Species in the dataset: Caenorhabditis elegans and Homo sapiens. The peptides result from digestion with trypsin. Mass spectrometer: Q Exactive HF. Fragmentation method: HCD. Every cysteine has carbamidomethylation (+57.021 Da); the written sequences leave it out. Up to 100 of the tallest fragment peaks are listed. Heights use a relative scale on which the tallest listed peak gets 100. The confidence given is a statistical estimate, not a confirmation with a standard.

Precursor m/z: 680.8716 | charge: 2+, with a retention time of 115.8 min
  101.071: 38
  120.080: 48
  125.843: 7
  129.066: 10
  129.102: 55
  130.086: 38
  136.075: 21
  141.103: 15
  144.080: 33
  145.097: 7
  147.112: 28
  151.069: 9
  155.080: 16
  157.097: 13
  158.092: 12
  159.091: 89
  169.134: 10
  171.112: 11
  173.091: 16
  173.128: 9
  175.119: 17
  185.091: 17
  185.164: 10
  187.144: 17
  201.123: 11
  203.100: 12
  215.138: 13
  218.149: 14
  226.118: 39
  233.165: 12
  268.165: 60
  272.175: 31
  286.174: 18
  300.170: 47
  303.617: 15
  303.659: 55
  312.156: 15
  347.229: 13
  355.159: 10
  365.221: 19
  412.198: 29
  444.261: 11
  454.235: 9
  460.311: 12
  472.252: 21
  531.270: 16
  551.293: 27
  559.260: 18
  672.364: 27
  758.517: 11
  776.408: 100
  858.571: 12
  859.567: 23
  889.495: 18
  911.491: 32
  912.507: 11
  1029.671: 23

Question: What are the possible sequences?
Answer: ATLWIPQWFAK
Estimated confidence: 99%

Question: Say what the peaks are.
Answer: y6 = 776.408, Imm-W = 159.091, b3-H2O = 268.165, y1-H2O = 129.102, Imm-F = 120.080, internal LW = 300.170, internal PQ = 226.118, Imm-Q = 101.071, y1-NH3 = 130.086, internal LW-CO = 272.175, internal PQW = 412.198, y1 = 147.112, precursor-NH3++ = 672.364, y4 = 551.293, b4 = 472.252, y3 = 365.221, y7 = 889.495, b3 = 286.174, internal TL-CO = 187.144, b2 = 173.091, b2-H2O = 155.080, y2 = 218.149, internal TL = 215.138, y2-NH3 = 201.123, a4 = 444.261, a2 = 145.097

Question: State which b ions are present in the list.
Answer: b2, b3 and b4.

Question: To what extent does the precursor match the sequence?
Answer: Calculated m/z 680.8742 implies an error of -3.9 ppm.